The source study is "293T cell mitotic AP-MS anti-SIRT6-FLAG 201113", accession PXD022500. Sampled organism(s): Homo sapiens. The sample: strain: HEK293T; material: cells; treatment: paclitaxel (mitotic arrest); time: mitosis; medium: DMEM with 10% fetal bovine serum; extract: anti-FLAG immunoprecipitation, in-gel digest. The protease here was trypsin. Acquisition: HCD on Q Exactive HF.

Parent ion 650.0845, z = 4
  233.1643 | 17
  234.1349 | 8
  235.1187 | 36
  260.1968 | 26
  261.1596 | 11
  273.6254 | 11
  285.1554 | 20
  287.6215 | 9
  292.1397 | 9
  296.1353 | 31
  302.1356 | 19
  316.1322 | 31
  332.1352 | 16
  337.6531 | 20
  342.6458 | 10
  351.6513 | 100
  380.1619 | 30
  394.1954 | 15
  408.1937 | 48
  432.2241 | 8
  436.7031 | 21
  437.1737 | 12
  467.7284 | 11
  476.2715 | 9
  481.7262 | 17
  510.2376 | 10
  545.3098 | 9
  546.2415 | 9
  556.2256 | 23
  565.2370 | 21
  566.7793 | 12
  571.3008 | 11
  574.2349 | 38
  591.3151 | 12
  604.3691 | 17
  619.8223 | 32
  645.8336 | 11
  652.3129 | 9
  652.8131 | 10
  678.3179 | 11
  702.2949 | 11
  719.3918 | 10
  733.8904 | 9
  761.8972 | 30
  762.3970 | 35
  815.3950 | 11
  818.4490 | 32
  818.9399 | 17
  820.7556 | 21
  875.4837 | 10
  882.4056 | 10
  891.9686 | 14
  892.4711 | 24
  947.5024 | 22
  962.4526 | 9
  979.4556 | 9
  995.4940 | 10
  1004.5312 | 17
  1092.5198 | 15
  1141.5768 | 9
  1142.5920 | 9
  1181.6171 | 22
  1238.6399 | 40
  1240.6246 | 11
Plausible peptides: {"HPDSHQLFIGNLPH(cam)EVDKSELK": "50%", "HPDSHQLFIGNLPHE(cam)VDKSELK": "10%", "HPDSHQLFIGNLPHEVD(cam)KSELK": "5%"}
Observed mass: 2596.309 Da
Assigned peaks under the best match:
  233.1643 | 17 (internal LF-CO)
  234.1349 | 8 (?)
  235.1187 | 36 (b2)
  260.1968 | 26 (y2)
  261.1596 | 11 (internal LF)
  273.6254 | 11 (?)
  285.1554 | 20 (internal IGN)
  287.6215 | 9 (b5^2)
  292.1397 | 9 (internal PH(cam))
  296.1353 | 31 (?)
  302.1356 | 19 (?)
  316.1322 | 31 (?)
  332.1352 | 16 (b3-H2O)
  337.6531 | 20 (?)
  342.6458 | 10 (b6-H2O^2)
  351.6513 | 100 (b6^2)
  380.1619 | 30 (?)
  394.1954 | 15 (?)
  408.1937 | 48 (b7^2)
  432.2241 | 8 (internal FIGN)
  436.7031 | 21 (?)
  437.1737 | 12 (b4)
  467.7284 | 11 (?)
  476.2715 | 9 (y4)
  481.7262 | 17 (b8^2)
  510.2376 | 10 (?)
  545.3098 | 9 (?)
  546.2415 | 9 (a5)
  556.2256 | 23 (b5-H2O)
  565.2370 | 21 (internal PDSHQ)
  566.7793 | 12 (b10^2)
  571.3008 | 11 (y9^2)
  574.2349 | 38 (b5)
  591.3151 | 12 (?)
  604.3691 | 17 (y5)
  619.8223 | 32 (y10^2)
  645.8336 | 11 (precursor-NH3^4)
  652.3129 | 9 (?)
  652.8131 | 10 (?)
  678.3179 | 11 (internal PDSHQL)
  702.2949 | 11 (b6)
  719.3918 | 10 (y6)
  733.8904 | 9 (?)
  761.8972 | 30 (y13^2)
  762.3970 | 35 (y13^2 isotope)
  815.3950 | 11 (?)
  818.4490 | 32 (?)
  818.9399 | 17 (?)
  820.7556 | 21 (y21^3)
  875.4837 | 10 (?)
  882.4056 | 10 (?)
  891.9686 | 14 (y15^2)
  892.4711 | 24 (y15^2 isotope)
  947.5024 | 22 (y8)
  962.4526 | 9 (b8)
  979.4556 | 9 (?)
  995.4940 | 10 (?)
  1004.5312 | 17 (?)
  1092.5198 | 15 (?)
  1141.5768 | 9 (y9)
  1142.5920 | 9 (?)
  1181.6171 | 22 (?)
  1238.6399 | 40 (y10)
  1240.6246 | 11 (?)